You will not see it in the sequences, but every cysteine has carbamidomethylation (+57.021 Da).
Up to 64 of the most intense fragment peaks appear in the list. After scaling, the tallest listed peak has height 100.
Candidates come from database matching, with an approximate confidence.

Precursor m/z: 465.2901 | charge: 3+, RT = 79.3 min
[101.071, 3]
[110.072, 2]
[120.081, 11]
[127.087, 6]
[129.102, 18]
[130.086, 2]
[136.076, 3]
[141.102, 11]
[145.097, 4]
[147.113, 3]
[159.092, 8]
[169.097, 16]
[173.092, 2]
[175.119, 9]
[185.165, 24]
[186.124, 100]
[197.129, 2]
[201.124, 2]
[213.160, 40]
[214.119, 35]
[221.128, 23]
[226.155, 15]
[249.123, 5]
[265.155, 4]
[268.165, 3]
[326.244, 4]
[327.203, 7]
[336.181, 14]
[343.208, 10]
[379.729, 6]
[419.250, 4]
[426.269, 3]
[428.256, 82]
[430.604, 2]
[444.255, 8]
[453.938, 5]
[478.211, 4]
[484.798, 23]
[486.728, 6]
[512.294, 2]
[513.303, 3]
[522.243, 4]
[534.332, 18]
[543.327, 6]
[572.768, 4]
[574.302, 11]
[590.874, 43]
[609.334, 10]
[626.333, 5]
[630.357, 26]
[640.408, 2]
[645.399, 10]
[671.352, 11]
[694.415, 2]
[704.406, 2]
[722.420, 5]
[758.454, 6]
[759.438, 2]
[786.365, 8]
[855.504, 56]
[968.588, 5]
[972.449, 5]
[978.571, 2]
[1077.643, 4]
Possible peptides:
1. NVIVIPKSVTPAR (high)
PTMs: none
Elemental formula: C63H112N18O17
Precursor error: +2.3 ppm
Protein match: Aldo-keto reductase family 1 member B10 (AKR1B10, O60218)
Residues: 257-269
Species: Homo sapiens
Order not fixed by the main ion series: P11-A12
Identified fragments: 175.119 (y1+) | 343.208 (y3+) | 444.255 (y4+) | 543.327 (y5+) | 630.357 (y6+) | 758.454 (y7+) | 379.729 (y7++) | 855.504 (y8+) | 428.256 (y8++) | 968.588 (y9+) | 484.798 (y9++) | 534.332 (y10++) | 590.874 (y11++) | 640.408 (y12++) | 214.119 (b2+) | 327.203 (b3+) | 426.269 (b4+) | 419.250 (y8-H2O++) | 186.124 (a2+) | 141.102 (internal-PA-CO) | 169.097 (internal-PA) | 185.165 (internal-VI-CO) | 201.124 (internal-VT) | 213.160 (internal-VI) | 226.155 (internal-PK) | 326.244 (internal-IVI) | 513.303 (internal-PKSVT)

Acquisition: The specimen is from Homo sapiens. The sample: material: glioblastoma cell line cells. Peptides were fragmented with HCD.